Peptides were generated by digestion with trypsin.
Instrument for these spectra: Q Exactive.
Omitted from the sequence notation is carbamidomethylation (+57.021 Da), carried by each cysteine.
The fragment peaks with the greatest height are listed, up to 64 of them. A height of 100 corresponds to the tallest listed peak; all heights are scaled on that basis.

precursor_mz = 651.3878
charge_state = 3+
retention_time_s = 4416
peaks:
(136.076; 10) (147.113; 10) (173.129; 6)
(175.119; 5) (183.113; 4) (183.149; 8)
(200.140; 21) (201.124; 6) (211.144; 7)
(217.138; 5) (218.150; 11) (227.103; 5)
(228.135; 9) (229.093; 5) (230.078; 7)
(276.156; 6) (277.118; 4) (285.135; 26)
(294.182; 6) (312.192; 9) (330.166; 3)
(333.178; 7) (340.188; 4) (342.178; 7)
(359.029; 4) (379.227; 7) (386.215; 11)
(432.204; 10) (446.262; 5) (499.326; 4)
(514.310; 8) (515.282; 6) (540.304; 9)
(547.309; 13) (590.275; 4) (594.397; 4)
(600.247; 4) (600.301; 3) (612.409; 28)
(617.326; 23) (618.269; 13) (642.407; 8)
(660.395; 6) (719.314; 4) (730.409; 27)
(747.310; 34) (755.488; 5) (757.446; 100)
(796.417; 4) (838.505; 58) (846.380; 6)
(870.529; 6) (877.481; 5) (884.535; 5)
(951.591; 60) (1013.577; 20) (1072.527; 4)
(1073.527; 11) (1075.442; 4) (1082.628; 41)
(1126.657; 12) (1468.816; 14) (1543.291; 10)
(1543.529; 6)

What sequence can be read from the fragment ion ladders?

The precursor, m/z 651.3878 with charge state 3+, has neutral mass 1951.142 Da.

y ions, from the C-terminus, starting at water plus a proton (19.018):
y1 147.113: +128.095 = K
y2 218.150: +71.037 = A
y3 333.178: +115.028 = D
y4 446.262: +113.084 = L/I
y5 547.309: +101.047 = T
y6 660.395: +113.086 = L/I
y7 757.446: +97.051 = P
y8 870.529: +113.083 = L/I
Final y -> MH+: 1081.62 = an unread stretch

Reading the b ions from the N-terminus, with a proton (1.007) as the start:
b 499.326: +498.319 = an unread stretch
b 612.409: +113.083 = L/I
b 838.505: +226.096 = a gap (could be E + P, in either order)
b 951.591: +113.086 = L/I
b 1082.628: +131.037 = M

What the steps support is [498.319]L[226.096]LMLPLTLDAK; they leave the rest open. Each L may be isoleucine.

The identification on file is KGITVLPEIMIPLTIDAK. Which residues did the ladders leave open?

498.319 = KGITV (calculated 498.317)
226.096 = PE (calculated 226.095)
The whole peptide comes to 1951.143 Da, against 1951.142 measured.

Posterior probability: 0.99
Peak labels:
* 147.113 = y1
* 183.149 = internal LP-28
* 200.140 = y2-18
* 201.124 = y2-17
* 211.144 = internal LP
* 218.150 = y2
* 227.103 = internal PE
* 294.182 = internal PLT-18
* 312.192 = internal PLT
* 330.166 = internal TID
* 333.178 = y3
* 340.188 = internal LPE
* 379.227 = y7(2+)
* 446.262 = y4
* 499.326 = b5
* 540.304 = internal PLTID
* 547.309 = y5
* 594.397 = b6-18
* 612.409 = b6
* 660.395 = y6
* 757.446 = y7
* 838.505 = b8
* 870.529 = y8
* 951.591 = b9
* 1082.628 = b10
Likely also present: FHFDAEVDNFLNNLEK (3+, m/z 651.31): y2 276.156, b2 285.135, b3 432.204, y5 617.326, b5 618.269, y6 730.409, b6 747.310, b7 846.380, y7 877.481